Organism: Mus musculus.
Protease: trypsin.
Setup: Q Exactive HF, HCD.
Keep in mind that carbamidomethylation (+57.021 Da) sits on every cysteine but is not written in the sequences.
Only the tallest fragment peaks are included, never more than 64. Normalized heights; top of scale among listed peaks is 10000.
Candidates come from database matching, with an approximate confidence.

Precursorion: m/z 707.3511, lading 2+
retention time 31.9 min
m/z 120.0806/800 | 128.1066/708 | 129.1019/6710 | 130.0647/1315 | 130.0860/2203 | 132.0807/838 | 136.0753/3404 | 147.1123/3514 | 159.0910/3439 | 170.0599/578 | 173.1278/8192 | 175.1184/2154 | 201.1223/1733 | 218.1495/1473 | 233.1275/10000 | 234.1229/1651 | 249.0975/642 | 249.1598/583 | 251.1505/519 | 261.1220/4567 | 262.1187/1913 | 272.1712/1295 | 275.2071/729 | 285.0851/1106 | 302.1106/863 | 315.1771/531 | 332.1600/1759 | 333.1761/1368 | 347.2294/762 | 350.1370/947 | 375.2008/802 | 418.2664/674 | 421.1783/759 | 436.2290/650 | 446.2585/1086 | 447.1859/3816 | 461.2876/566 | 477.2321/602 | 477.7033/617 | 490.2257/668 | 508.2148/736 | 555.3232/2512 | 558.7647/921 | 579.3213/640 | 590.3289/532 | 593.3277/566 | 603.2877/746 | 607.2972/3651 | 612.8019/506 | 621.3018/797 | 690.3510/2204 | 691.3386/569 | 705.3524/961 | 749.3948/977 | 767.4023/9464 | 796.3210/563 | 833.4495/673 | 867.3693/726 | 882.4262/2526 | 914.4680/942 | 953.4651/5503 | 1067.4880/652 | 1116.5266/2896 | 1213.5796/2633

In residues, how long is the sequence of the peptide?
The peptide has 13 residues.

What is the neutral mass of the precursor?
First m/z − 1.00728, then × 2: 1412.688 Da.

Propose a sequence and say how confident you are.
1) TVPYADPDHASLK - 0.99

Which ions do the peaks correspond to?
129.1019 (y1-H2O), 130.0860 (y1-NH3), 136.0753 (Imm-Y), 147.1123 (y1), 173.1278 (a2), 201.1223 (b2), 233.1275 (int. PY-CO), 261.1220 (int. PY), 332.1600 (int. PYA), 347.2294 (y3), 375.2008 (y7-H2O++), 418.2664 (y4), 421.1783 (int. PDHA), 447.1859 (int. PYAD), 477.2321 (y9++), 508.2148 (int. PDHAS), 555.3232 (y5), 558.7647 (y10++), 607.2972 (y11++), 749.3948 (y7-H2O), 767.4023 (y7), 882.4262 (y8), 953.4651 (y9), 1067.4880 (b10), 1116.5266 (y10), 1213.5796 (y11)

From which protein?
Presequence protease, mitochondrial (Pitrm1, Q8K411), residues 871 to 883.

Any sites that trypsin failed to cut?
No site was missed.

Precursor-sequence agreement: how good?
The error is -4.2 ppm, given a calculated m/z of 707.3541.

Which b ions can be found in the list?
b2 and b10.